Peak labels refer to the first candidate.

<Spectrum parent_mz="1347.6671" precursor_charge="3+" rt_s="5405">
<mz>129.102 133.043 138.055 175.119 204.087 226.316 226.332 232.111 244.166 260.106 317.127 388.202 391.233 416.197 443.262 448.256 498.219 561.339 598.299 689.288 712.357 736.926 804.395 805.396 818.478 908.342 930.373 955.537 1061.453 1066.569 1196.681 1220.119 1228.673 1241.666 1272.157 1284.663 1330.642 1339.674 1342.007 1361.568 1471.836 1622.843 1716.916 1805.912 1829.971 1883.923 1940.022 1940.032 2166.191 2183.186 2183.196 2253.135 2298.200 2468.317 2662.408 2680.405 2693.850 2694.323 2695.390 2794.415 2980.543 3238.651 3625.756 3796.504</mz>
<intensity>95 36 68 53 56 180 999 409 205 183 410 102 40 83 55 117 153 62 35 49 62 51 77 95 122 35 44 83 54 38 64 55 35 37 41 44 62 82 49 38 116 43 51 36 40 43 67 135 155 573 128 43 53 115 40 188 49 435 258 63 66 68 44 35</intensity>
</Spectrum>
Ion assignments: [(244.166, "y2 +PK"), (391.233, "y3 +F"), (448.256, "y4 +G"), (561.339, "y5 +L"), (818.478, "y8 +GSI"), (955.537, "y9 +H"), (1196.681, "y11 +LQ"), (1471.836, "y13 +FK"), (2183.186, "y19"), (2298.200, "y20 +D"), (2468.317, "y22 +GI"), (2680.405, "y24 +PD"), (2794.415, "y25 +N"), (2980.543, "y26 +W"), (3625.756, "y33"), (260.106, "b2 +C[+57.0215]V"), (317.127, "b3 +G"), (416.197, "b4 +V"), (689.288, "b7 +GES"), (1061.453, "b11"), (1361.568, "b13 +WN"), (129.102, "y1-H2O"), (1066.569, "y10-NH3"), (1940.032, "y17-H2O"), (2166.191, "y19-NH3"), (2662.408, "y24-H2O"), (930.373, "b10-H2O"), (133.043, "a1"), (232.111, "a2"), (388.202, "a4"), (1342.007, "parent-NH3(3+)"), (498.219, "PDGID internal")]
Interpretation: C[+57.0215]VGVGESDGSIWNPDGIDPKELEDFKLQHGSILGFPK
Certainty: 0.99
Modified residues: carbamidomethylation on C1
Elemental formula: C180H274N46O58S
Precursor error: +4.2 ppm
Intensity explained: 54%
From protein: Glutamate dehydrogenase 1, mitochondrial (Glud1, P10860)
Organism: Rattus norvegicus

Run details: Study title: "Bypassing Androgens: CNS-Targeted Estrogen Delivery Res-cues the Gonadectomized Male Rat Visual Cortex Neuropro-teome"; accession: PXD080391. Species sampled: Rattus norvegicus. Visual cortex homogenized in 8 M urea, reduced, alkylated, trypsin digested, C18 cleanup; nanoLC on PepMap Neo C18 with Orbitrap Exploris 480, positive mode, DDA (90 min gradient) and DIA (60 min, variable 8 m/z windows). Sample details: strain: Brown Norway; material: visual cortex; treatment: orchiectomy. The proteins underwent trypsin digestion. Spectra from Orbitrap Exploris 480.